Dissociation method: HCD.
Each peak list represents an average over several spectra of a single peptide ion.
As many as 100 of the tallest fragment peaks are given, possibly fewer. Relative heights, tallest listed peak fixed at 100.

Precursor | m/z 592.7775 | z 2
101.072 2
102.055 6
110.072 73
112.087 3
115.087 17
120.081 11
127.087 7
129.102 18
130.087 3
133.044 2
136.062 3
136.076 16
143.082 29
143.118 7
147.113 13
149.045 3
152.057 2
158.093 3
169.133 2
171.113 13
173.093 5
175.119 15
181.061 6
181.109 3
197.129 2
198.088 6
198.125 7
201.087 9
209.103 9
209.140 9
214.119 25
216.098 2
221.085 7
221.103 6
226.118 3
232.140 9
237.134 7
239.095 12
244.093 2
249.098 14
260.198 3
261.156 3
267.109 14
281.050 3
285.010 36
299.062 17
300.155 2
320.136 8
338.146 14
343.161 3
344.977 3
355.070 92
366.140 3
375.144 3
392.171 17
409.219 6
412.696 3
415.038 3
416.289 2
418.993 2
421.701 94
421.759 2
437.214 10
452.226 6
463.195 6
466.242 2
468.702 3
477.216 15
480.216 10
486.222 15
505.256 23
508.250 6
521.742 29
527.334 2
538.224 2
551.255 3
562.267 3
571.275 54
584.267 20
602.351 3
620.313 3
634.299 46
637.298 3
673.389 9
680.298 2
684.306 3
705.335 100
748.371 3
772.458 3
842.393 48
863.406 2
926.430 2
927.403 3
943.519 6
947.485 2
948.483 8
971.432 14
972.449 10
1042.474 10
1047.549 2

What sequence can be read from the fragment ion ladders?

The precursor at m/z 592.7775 with charge 2+ has a neutral mass of 1183.540 Da.

Series: y; read from: C-terminus; start: water plus a proton (19.018):
y1 175.119: +156.101 = R
y2 232.140: +57.021 = G
y? 392.171: +160.031 = a gap that may be C + G (this step gives no order)
y? 505.256: +113.085 = L/I
y? 634.299: +129.043 = E
y? 705.335: +71.036 = A
y? 842.393: +137.058 = H
y? 971.432: +129.039 = E
y? 1042.474: +71.042 = A
Subtract the last y ion from the whole peptide (MH+): 142.07 = a gap consistent with A + A

b ladder (N-terminus first), start = proton (1.007):
b? 143.082: +142.075 = a gap consistent with A + A
b? 214.119: +71.037 = A
b? 343.161: +129.042 = E
b? 480.216: +137.055 = H
b? 551.255: +71.039 = A
b? 680.298: +129.043 = E

So far the sequence reads <142.075>AEHAEL<160.031>GR, with masses in place of the unread parts. Mass does not tell L from I, so L stands for either.

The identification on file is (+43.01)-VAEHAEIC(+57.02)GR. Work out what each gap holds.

142.075: (+43.01)-V, 142.074 by calculation
160.031: C(+57.02), 160.031 by calculation
Peptide mass: 1183.540 Da (calculated).

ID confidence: 99%
Peak assignments:
175.119: y1
232.140: y2
392.171: y3
505.256: y4
634.299: y5
705.335: y6
842.393: y7
421.701: y7^2
971.432: y8
486.222: y8^2
1042.474: y9
521.742: y9^2
143.082: b1
214.119: b2
343.161: b3
480.216: b4
551.255: b5
680.298: b6
158.093: y1-17
375.144: y3-17
412.696: y7-18^2
115.087: a1
452.226: a4
584.267: parent-17^2
173.093: internal AE-28
181.109: internal HA-28
201.087: internal AE
209.103: internal HA
249.098: internal EH-18
267.109: internal EH
320.136: internal AEH-18
338.146: internal AEH
102.055: imm. E
110.072: imm. H
112.087: imm. R-17
133.044: imm. C(cam)
972.449: y8 M+1